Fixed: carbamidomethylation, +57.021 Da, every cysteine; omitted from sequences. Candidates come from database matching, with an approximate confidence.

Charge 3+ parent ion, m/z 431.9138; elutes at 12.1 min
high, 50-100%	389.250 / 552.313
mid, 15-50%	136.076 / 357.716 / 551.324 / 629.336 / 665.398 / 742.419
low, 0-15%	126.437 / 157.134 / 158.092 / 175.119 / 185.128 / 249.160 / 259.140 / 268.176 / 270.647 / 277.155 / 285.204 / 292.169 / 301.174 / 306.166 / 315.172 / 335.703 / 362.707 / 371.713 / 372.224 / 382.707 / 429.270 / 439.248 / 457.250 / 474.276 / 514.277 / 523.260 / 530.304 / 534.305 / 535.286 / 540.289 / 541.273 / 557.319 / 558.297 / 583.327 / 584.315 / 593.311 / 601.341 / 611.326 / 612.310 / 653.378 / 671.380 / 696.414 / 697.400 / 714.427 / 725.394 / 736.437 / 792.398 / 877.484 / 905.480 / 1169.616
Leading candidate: KRDGTALYLTR
Est. probability: 0.99
Other possibilities: none in contention
Mods: none
Theoretical neutral mass: 1292.7201 Da
Matched intensity: 80%
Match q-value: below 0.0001
Protein's organism: Sordaria macrospora
Precursor neutral mass: 1292.720 Da
Residues whose order the peaks leave open: D3-G4, L9-T10
Fragment annotation: 136.08 -> imm Y | 157.13 -> int. AL-28 | 158.09 -> y1-17 | 175.12 -> y1 | 185.13 -> int. AL | 249.16 -> int. LY-28 | 259.14 -> y2-17 | 268.18 -> b2-17 | 270.65 -> b5-18^2 | 277.16 -> int. LY | 285.20 -> b2 | 306.17 -> b6-18^2 | 315.17 -> b6^2 | 362.71 -> b7-18^2 | 371.71 -> b7^2 | 372.22 -> y3-17 | 389.25 -> y3 | 457.25 -> b4 | 530.30 -> a5 | 534.31 -> y4-18 | 535.29 -> y4-17 | 540.29 -> b5-18 | 541.27 -> b5-17 | 552.31 -> y4 | 558.30 -> b5 | 583.33 -> y10^2 | 601.34 -> a6 | 611.33 -> b6-18 | 612.31 -> b6-17 | 629.34 -> b6 | 665.40 -> y5 | 714.43 -> a7 | 725.39 -> b7-17 | 736.44 -> y6 | 742.42 -> b7 | 877.48 -> y8-17 | 905.48 -> b8

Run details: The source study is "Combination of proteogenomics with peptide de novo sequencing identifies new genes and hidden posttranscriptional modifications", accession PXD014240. Organism of origin: Sordaria macrospora. Protease: trypsin.